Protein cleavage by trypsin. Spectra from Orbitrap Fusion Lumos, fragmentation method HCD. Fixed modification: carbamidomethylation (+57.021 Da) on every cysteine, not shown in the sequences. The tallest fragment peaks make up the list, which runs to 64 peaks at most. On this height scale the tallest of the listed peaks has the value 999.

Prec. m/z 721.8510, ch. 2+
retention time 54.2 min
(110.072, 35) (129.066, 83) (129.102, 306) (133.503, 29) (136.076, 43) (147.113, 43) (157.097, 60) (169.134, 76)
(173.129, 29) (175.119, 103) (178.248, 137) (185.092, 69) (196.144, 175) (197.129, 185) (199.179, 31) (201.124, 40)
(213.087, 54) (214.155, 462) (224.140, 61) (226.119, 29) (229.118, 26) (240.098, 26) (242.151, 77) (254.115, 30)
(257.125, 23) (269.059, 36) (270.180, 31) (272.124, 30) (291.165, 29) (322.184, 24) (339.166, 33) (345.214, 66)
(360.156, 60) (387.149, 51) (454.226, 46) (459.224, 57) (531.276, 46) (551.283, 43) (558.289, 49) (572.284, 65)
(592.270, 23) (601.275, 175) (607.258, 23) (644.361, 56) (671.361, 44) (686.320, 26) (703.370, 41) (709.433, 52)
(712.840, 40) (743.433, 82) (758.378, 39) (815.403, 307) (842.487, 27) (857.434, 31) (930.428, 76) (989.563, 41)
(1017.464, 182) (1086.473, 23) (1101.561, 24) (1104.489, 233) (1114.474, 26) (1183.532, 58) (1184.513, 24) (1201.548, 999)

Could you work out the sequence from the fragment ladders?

In neutral form, the 2+ precursor at m/z 721.8510 has a mass of 1441.687 Da.

For the y series, read from the C-terminus and start from water plus a proton (19.018):
y1 175.119: +156.101 = R
y2 322.184: +147.065 = F
y4 572.284: +250.100 = a gap that may be S + Y (this step gives no order)
y5 671.361: +99.077 = V
y6 758.378: +87.017 = S
y7 815.403: +57.025 = G
y8 930.428: +115.025 = D
y9 1017.464: +87.036 = S
y10 1104.489: +87.025 = S
y11 1201.548: +97.059 = P
Interval from the last y ion to the full peptide (MH+): 241.15 = a gap that may be L/I + Q (this step gives no order)

Combined: <gap 241.15>PSSDGSV<gap 250.100>FR. These steps give only the mass of each gap.

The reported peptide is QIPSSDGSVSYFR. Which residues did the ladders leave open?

The gap of 241.15 is QI, calculated 241.143.
The gap of 250.100 is SY, calculated 250.095.
Its calculated mass is 1441.684 Da, and the precursor gives 1441.687.

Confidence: 0.99
What each peak is:
136.076 imm Y
157.097 int PS-CO
175.119 y1
185.092 int PS
214.155 a2
224.140 b2-H2O
242.151 b2
254.115 int PSS-H2O
272.124 int PSS
322.184 y2
387.149 int PSSD
572.284 y4
592.270 y11-H2O^2
601.275 y11^2
671.361 y5
712.840 parent-H2O^2
758.378 y6
815.403 y7
930.428 y8
1017.464 y9
1086.473 y10-H2O
1104.489 y10
1183.532 y11-H2O
1184.513 y11-NH3
1201.548 y11